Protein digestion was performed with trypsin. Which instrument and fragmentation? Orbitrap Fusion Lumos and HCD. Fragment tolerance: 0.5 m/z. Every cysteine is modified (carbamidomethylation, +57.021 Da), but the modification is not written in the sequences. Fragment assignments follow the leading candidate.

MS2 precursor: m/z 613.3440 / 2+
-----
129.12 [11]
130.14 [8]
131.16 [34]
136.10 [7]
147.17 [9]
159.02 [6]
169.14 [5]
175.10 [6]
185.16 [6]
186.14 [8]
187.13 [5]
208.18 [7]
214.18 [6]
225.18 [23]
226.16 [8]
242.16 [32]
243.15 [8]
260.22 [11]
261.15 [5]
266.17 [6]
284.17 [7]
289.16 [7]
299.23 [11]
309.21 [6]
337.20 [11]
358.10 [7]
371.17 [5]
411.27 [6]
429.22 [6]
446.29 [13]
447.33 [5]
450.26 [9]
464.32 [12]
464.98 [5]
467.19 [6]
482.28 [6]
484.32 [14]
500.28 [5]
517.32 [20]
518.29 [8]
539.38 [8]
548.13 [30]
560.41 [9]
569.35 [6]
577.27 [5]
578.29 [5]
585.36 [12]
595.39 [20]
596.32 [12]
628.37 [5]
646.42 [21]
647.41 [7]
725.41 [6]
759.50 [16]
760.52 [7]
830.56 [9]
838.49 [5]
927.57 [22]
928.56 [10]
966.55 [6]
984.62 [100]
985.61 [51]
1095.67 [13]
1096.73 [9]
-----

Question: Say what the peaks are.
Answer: 129.12 y1-H2O, 147.17 y1, 214.18 a2, 225.18 b2-NH3, 242.16 b2, 260.22 y2, 299.23 b3, 429.22 y4-NH3, 446.29 y4, 447.33 y4 isotope, 450.26 b5-NH3, 464.32 y9^2+, 467.19 b5, 500.28 y5-NH3, 517.32 y5, 518.29 y5 isotope, 628.37 y6-H2O, 646.42 y6, 647.41 y6 isotope, 759.50 y7, 760.52 y7 isotope, 830.56 y8, 927.57 y9, 928.56 y9 isotope, 984.62 y10, 985.61 y10 isotope, 1095.67 y11-NH3, 1096.73 y11-NH3 isotope

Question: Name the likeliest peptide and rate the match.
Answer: IQGPALEAGELK, 99%

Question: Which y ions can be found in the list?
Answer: y1, y2, y4, y5, y6, y7, y8, y9 and y10.

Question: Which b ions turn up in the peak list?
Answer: b2, b3 and b5.